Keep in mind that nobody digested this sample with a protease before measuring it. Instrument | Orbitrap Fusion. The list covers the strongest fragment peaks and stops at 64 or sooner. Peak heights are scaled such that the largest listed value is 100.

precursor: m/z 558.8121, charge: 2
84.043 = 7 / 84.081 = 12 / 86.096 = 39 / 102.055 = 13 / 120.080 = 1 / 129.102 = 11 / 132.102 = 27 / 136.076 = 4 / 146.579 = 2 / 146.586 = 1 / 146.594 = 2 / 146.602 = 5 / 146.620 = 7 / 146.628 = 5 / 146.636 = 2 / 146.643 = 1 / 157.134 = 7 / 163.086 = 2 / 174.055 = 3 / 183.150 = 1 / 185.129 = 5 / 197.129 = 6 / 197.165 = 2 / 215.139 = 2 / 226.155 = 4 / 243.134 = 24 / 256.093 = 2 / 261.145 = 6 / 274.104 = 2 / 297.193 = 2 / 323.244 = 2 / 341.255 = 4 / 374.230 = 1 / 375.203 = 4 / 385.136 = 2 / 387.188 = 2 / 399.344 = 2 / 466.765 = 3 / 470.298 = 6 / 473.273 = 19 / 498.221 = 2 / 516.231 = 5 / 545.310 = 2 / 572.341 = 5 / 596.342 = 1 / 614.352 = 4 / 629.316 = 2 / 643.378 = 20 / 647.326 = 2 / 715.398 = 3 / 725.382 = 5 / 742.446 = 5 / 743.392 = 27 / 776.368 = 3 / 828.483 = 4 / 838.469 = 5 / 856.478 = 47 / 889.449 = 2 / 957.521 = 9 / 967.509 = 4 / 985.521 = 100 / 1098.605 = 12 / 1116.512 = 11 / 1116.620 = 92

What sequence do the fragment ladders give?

Precursor at m/z 558.8121 and 2+, hence neutral mass 1115.610 Da.

y series, read from the C-terminus, starting from water plus a proton (19.018):
y1 132.102: +113.084 = L/I
y2 261.145: +129.043 = E
y3 374.230: +113.085 = L/I
y? 647.326: +273.096 = a gap that may be S + W (this step gives no order)
y? 776.368: +129.042 = E
y? 889.449: +113.081 = L/I
Spacing between the final y ion and MH+: 227.17 = a gap that may be K + V (this step gives no order)

Reading from the N-terminal end, the b series starts at a proton (1.007):
b? 341.255: +340.248 = a stretch of undetermined residues
b? 470.298: +129.043 = E
b? 614.352: +144.054 = a gap that may be G + S (this step gives no order)
b? 743.392: +129.040 = E
b? 856.478: +113.086 = L/I
b? 985.521: +129.043 = E
Last b ion to MH+ minus water: 113.09 = L/I

Putting the steps together: {227.17}LE{144.054}ELEL. This is not a full sequence. I and L are not distinguished.

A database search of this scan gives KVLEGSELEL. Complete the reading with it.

KV weighs 227.163, for the gap of 227.17.
GS weighs 144.053, for the gap of 144.054.
Peptide mass: 1115.607 Da (calculated).

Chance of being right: 99%
Matched peaks: 84.081 (imm K-NH3) | 86.096 (imm L/I) | 102.055 (imm E) | 132.102 (y1) | 243.134 (y2-H2O) | 256.093 (int(EGS-H2O)) | 261.145 (y2) | 274.104 (int(EGS)) | 323.244 (b3-H2O) | 341.255 (b3) | 374.230 (y3) | 387.188 (int(LEGS)) | 470.298 (b4) | 596.342 (b6-H2O) | 614.352 (b6) | 629.316 (y6-H2O) | 647.326 (y6) | 715.398 (a7) | 725.382 (b7-H2O) | 743.392 (b7) | 776.368 (y7) | 828.483 (a8) | 838.469 (b8-H2O) | 856.478 (b8) | 889.449 (y8) | 957.521 (a9) | 967.509 (b9-H2O) | 985.521 (b9) | 1116.620 (precursor)